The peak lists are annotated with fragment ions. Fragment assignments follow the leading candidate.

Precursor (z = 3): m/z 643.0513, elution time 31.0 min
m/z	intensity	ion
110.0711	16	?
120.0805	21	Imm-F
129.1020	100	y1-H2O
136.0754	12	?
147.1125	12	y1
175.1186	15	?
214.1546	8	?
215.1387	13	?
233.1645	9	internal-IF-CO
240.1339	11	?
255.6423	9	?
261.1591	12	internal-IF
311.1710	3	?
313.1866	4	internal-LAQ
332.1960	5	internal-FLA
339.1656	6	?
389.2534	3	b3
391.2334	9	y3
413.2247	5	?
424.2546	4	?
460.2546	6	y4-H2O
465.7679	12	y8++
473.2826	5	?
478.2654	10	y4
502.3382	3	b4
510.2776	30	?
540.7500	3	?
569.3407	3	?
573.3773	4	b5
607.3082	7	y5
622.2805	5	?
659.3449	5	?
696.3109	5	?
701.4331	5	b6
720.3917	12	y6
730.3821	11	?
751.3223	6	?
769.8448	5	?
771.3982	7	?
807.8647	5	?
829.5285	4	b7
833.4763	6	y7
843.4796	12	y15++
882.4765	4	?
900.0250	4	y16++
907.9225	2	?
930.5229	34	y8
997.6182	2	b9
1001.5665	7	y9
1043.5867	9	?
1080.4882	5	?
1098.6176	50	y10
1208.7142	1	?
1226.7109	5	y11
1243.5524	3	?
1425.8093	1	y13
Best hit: KIFLAQKPAPLLESPFK
Confidence: 0.99
Mods: none; Chemical formula: C94H151N21O22; Monoisotopic mass: 1926.1343 Da; Precursor mass error: -1.1 ppm; Share of listed intensity explained: 63%; Backbone bonds with an ion: 15 of 16; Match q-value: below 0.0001; Order not shown by the fragments: P15-F16

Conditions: organism=Homo sapiens. Cleaved with trypsin. Ions fragmented via HCD.